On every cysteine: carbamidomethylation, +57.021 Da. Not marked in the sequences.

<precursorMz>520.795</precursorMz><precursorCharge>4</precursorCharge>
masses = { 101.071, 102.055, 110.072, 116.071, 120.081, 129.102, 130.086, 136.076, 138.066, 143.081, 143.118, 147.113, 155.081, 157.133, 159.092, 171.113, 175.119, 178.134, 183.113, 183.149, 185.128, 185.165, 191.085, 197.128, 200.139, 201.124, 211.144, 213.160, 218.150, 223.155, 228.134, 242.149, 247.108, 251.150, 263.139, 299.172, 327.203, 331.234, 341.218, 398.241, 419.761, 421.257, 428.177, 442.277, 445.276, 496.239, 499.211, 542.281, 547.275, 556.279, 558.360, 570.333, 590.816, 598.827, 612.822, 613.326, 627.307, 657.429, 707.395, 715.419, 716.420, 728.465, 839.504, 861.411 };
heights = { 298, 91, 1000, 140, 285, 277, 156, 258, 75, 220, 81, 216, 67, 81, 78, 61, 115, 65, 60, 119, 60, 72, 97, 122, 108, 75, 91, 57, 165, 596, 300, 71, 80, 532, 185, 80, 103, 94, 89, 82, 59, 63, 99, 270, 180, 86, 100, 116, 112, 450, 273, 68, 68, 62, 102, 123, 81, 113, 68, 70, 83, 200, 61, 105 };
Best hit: HISFKPGSGEAIQAVINIAK, near certain, 99%
Formula: C94H154N26O27
Monoisotopic mass: 2079.1477 Da
Backbone bonds with an ion: 10 of 19
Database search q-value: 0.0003
Protein match: Fatty acid synthase subunit beta (cel-2, V5IMJ4)
Protein positions: 714-733
Precursor neutral mass: 2079.151 Da
Stretches of unproven order: H1-I2, S3-A11
Fragment assignments:
101.071 imm Q
102.055 imm E
110.072 imm H
120.081 imm F
129.102 y1-H2O
130.086 y1-NH3
143.118 internal AV-CO
147.113 y1
155.081 internal PG
157.133 internal AI-CO
171.113 internal AV
185.128 internal AI
185.165 internal VI-CO
200.139 y2-H2O
201.124 y2-NH3
213.160 internal VI
218.150 y2
223.155 a2
228.134 internal IN
242.149 internal IQ
251.150 b2
299.172 internal QAV
327.203 internal VIN
331.234 y3
341.218 internal INI
398.241 internal AVIN
428.177 internal PGSGE
445.276 y4
499.211 internal PGSGEA
547.275 b11-H2O²⁺
556.279 b11²⁺
558.360 y5
612.822 b12²⁺
613.326 b12²⁺ 13C
657.429 y6
728.465 y7
839.504 y8-NH3

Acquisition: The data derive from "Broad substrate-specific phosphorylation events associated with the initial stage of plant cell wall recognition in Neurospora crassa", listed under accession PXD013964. Species: Neurospora crassa. Sample conditions: strain: FGSC 2489; genotype: wild type; medium: Vogel's salts, pre-grown on 2% sucrose; treatment: glucomannodextrins; dose: 2 mM; time: 2 minute. Peptides were generated by digestion with trypsin. Acquired on Q Exactive.